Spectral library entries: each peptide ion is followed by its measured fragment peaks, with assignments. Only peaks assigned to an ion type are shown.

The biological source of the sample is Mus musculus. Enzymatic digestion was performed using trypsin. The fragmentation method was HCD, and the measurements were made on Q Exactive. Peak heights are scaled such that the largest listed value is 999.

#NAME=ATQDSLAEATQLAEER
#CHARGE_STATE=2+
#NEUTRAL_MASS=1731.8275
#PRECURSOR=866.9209
| mz | Rel. Int. | ion |
| :--- | :--- | :--- |
| 155.082 | 55 | b2-H2O |
| 175.119 | 52 | y1 |
| 244.094 | 88 | int QD |
| 304.164 | 116 | y2 |
| 345.144 | 64 | int TQD |
| 433.205 | 63 | y3 |
| 503.207 | 112 | b5 |
| 504.244 | 67 | y4 |
| 617.323 | 82 | y5 |
| 846.436 | 274 | y7 |
| 917.461 | 504 | y8 |
| 1046.514 | 521 | y9 |
| 1117.554 | 999 | y10 |
| 1230.625 | 194 | y11 |
| 1317.662 | 214 | y12 |
| 1432.697 | 84 | y13 |
Confidence: fairly high, 90%

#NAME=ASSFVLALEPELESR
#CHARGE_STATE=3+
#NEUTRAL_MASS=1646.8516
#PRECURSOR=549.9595
| mz | Rel. Int. | ion |
| :--- | :--- | :--- |
| 120.081 | 294 | F immonium |
| 131.081 | 57 | a2 |
| 157.134 | 69 | int LA-CO |
| 175.119 | 60 | y1 |
| 185.129 | 91 | int LA |
| 199.108 | 81 | int EP-CO |
| 207.113 | 55 | int SF-CO |
| 213.159 | 33 | int VL |
| 215.139 | 69 | int LE-CO |
| 227.103 | 131 | int EP |
| 228.097 | 20 | b3-H2O |
| 235.107 | 57 | int SF |
| 243.134 | 64 | int LE |
| 247.144 | 21 | int FV |
| 262.151 | 222 | y2 |
| 284.196 | 24 | int VLA |
| 314.170 | 25 | int ALE |
| 316.166 | 23 | int SFV-H2O |
| 334.177 | 31 | int SFV |
| 365.690 | 322 | y6²⁺ |
| 373.186 | 26 | y3-H2O |
| 391.193 | 104 | y3 |
| 492.243 | 60 | b5 |
| 504.277 | 318 | y4 |
| 587.317 | 33 | b6-H2O |
| 605.332 | 28 | b6 |
| 615.304 | 34 | y5-H2O |
| 633.320 | 228 | y5 |
| 658.355 | 19 | b7-H2O |
| 676.364 | 63 | b7 |
| 713.348 | 22 | y6-NH3 |
| 730.373 | 999 | y6 |
| 841.401 | 87 | y7-H2O |
| 859.412 | 110 | y7 |
| 972.503 | 73 | y8 |
| 1043.544 | 29 | y9 |
Confidence: high, 99%

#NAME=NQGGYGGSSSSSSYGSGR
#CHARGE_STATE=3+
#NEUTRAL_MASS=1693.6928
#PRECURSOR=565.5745
| mz | Rel. Int. | ion |
| :--- | :--- | :--- |
| 136.076 | 540 | Y immonium |
| 147.076 | 71 | int SS-CO |
| 157.061 | 79 | int SS-H2O |
| 175.072 | 56 | int SS |
| 175.118 | 104 | y1 |
| 226.083 | 309 | b2-NH3 |
| 243.109 | 130 | b2 |
| 319.169 | 68 | y3 |
| 376.194 | 999 | y4 |
| 520.215 | 102 | b5 |
| 539.260 | 684 | y5 |
| 626.291 | 785 | y6 |
| 704.272 | 76 | b8-NH3 |
| 713.319 | 544 | y7 |
| 800.348 | 428 | y8 |
| 887.387 | 265 | y9 |
Confidence: high, 99%